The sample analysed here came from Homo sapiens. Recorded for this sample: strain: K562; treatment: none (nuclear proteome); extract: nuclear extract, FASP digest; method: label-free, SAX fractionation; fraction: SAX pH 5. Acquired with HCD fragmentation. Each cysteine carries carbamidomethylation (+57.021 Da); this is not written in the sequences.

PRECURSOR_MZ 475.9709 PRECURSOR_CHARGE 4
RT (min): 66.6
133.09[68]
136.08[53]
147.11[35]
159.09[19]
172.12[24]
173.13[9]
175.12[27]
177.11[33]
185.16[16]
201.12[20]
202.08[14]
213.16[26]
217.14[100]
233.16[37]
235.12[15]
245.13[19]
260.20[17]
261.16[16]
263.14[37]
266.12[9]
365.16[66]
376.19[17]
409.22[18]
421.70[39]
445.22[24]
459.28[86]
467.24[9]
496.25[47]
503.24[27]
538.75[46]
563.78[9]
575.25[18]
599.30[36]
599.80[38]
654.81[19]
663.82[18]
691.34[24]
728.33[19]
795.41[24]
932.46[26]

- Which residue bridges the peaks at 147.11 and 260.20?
  The spacing comes out at 113.09. That corresponds to leucine or isoleucine (L/I), residue mass 113.08.

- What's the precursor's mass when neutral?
  1899.854 Da, from (m/z − 1.00728) × 4.

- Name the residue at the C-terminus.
  Lysine, written K.

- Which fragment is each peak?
  y1 = 147.11, y2 = 260.20, y6 = 795.41, y7 = 932.46, y9^2+ = 563.78, y9^3+ = 376.19, y10^2+ = 599.30, y11^2+ = 663.82, y12^2+ = 728.33, b2 = 245.13, b5 = 575.25, y11-H2O^2+ = 654.81, a2 = 217.14, int(AGH) = 266.12, y10^2+ 13C = 599.80

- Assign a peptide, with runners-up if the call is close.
  MLSNEEAGHHFEQMLK (prob. 0.99)

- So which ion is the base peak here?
  At m/z 217.14: a2, corresponding to the first 2 residues (ML), charge 1+, minus CO.